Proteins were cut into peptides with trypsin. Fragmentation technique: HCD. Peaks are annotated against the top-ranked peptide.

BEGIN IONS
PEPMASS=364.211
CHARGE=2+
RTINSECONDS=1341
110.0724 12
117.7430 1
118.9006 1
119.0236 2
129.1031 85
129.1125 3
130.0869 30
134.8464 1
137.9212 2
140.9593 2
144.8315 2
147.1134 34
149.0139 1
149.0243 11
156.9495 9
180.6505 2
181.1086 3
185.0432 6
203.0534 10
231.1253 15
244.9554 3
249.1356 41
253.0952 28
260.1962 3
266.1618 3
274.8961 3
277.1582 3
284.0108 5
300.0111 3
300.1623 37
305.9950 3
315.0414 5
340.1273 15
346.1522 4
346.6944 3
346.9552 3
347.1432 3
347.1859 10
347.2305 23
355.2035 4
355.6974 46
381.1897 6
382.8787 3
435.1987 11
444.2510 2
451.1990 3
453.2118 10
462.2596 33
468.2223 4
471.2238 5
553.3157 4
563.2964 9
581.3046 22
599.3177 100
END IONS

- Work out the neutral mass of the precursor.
  The value is 726.407 Da, the product of (m/z − 1.00728) and 2.

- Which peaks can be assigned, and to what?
  y1 at 147.1134, y2 at 260.1962, y3 at 347.2305, y4 at 462.2596, y5 at 599.3177, y5(2+) at 300.1623, b2 at 266.1618, b3 at 381.1897, b4 at 468.2223, b5 at 581.3046, y1-H2O at 129.1031, y1-NH3 at 130.0869, y4-H2O at 444.2510, b2-NH3 at 249.1356, b4-NH3 at 451.1990, b5-H2O at 563.2964, a5 at 553.3157, parent-H2O(2+) at 355.2035, parent-NH3(2+) at 355.6974, int HD at 253.0952, int HDS at 340.1273, int HDSI at 453.2118, immonium H at 110.0724

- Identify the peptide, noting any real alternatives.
  KHDSIK, probability 95%